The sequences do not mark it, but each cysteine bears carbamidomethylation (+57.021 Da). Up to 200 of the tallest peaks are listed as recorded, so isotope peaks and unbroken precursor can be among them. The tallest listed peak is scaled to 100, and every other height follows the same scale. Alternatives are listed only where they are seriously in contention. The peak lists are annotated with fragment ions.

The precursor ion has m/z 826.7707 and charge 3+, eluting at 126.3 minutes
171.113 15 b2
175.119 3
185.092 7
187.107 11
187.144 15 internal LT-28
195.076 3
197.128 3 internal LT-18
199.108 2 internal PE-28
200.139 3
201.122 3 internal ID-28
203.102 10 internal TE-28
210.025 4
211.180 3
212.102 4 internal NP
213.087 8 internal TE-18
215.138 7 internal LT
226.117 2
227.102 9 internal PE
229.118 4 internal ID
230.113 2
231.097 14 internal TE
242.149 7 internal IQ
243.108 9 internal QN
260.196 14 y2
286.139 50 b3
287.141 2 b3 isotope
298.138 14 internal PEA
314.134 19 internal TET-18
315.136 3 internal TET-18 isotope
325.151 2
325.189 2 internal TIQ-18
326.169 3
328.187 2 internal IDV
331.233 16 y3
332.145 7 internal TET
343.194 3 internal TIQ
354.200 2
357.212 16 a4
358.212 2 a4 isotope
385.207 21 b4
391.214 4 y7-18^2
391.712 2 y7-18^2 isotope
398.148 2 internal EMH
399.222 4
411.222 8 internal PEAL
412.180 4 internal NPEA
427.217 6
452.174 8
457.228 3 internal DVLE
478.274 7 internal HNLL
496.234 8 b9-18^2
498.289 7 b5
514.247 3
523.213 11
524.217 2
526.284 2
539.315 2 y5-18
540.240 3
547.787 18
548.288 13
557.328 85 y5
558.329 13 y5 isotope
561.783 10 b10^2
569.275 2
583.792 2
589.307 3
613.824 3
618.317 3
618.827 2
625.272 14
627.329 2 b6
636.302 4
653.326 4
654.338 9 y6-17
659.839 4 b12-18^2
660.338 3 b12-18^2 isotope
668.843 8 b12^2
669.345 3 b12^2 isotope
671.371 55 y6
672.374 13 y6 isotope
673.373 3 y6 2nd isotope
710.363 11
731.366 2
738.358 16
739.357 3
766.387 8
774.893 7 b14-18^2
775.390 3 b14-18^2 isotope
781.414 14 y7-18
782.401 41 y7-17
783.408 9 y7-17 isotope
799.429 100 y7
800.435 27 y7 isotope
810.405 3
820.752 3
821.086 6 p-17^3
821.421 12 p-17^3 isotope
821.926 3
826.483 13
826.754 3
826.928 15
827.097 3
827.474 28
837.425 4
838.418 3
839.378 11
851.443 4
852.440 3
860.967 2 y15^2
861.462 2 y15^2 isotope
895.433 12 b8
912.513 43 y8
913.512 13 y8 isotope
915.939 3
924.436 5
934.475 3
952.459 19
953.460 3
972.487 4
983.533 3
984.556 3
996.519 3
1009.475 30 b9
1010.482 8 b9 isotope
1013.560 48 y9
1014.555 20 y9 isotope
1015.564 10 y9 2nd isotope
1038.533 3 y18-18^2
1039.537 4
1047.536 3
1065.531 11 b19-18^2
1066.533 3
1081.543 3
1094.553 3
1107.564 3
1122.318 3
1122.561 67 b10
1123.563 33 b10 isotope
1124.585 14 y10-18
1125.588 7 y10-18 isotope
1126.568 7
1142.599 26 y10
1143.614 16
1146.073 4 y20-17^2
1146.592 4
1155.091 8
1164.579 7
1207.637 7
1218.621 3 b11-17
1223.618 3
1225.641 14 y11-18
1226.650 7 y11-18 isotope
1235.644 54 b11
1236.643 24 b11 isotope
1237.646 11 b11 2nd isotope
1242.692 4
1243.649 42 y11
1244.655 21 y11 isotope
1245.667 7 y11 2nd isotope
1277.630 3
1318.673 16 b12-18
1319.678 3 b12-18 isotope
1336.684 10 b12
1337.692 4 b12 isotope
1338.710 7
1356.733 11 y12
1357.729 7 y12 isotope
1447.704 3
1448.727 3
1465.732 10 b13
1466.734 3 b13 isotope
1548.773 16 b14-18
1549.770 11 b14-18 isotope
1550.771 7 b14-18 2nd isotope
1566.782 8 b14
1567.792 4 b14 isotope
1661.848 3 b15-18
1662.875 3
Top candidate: GIDVLEMHNLLTETIQNPEALK
Estimated confidence: 0.99
Competing matches: nothing close
Monoisotopic mass: 2477.2836 Da; Precursor error: +2.7 ppm; Share of listed intensity explained: 77%; Bonds covered: 18 of 21; Protein match: Arginine deiminase (arcA, P13981); Location: 66-87; Neutral mass: 2477.290 Da

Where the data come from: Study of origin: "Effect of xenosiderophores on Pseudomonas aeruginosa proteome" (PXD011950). The sample is from Pseudomonas aeruginosa PAO1. Sample details: strain: PAO1; material: cell lysate; medium: iron-starvation medium. Digestion: trypsin. Analysis was carried out on Q Exactive.